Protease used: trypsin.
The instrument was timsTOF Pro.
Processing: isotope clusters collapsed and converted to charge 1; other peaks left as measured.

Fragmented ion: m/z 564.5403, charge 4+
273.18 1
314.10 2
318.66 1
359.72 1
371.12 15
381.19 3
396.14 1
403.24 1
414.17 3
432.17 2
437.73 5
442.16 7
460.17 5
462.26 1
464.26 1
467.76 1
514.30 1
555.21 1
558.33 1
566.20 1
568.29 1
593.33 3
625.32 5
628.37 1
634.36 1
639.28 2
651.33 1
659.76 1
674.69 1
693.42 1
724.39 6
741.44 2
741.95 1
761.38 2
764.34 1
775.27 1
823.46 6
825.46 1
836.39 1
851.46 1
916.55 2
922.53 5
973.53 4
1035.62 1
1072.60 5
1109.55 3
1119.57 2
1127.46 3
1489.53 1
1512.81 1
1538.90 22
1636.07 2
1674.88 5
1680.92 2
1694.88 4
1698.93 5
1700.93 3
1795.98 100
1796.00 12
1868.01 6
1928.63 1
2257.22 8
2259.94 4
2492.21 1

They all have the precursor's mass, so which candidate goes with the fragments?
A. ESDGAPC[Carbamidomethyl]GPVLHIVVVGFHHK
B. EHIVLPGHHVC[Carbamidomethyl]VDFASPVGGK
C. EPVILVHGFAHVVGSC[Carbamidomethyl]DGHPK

A: ESDGAPC[Carbamidomethyl]GPVLHIVVVGFHHK. The b and y ions that match come to 11 for A, 0 for B and 1 for C.

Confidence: confident, 99%
Fragment assignments:
568.29 y4
625.32 y5
724.39 y6
823.46 y7
922.53 y8
1035.62 y9
741.44 y13^2+
1538.90 y14
1698.93 y15
1795.98 y16
460.17 b5
314.10 b3-H2O
371.12 b4-H2O
442.16 b5-H2O
432.17 a5